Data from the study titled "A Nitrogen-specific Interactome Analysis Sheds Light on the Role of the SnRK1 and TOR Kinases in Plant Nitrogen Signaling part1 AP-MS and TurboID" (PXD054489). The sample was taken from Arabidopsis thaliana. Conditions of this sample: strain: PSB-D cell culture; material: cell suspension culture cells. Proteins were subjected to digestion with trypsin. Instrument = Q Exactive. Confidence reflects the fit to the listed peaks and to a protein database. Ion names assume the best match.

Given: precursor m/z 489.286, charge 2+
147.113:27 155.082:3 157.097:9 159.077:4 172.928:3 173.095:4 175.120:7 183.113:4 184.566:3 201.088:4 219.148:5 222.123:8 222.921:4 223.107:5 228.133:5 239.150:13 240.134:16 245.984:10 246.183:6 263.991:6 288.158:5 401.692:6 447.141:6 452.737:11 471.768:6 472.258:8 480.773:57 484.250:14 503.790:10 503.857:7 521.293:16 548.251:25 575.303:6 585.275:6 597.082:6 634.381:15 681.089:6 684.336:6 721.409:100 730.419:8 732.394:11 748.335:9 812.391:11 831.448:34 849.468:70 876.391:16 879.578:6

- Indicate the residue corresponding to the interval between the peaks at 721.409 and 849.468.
  The difference is 128.059, which corresponds to glutamine (Q), residue mass 128.059.

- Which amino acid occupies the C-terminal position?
  Lysine (K).

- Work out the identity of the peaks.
  y1 +K 147.113 | y2 +V 246.183 | y5 +STS 521.293 | y6 +L 634.381 | y7 +S 721.409 | y8 +Q 849.468 | b7 732.394 | b8 +V 831.448 | b2-H2O 239.150 | b2-NH3 240.134 | parent-NH3++ 480.773 | internal SLS 288.158

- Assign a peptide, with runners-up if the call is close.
  KQSLSTSVK (secure, 99%)
Likely interfering peptide: VGAAEPM[Oxidation]ER/2 at m/z 488.23, with b2 157.097 | y1 175.120 | b3 228.133 | y4 548.251 | y6 748.335 | y8 876.391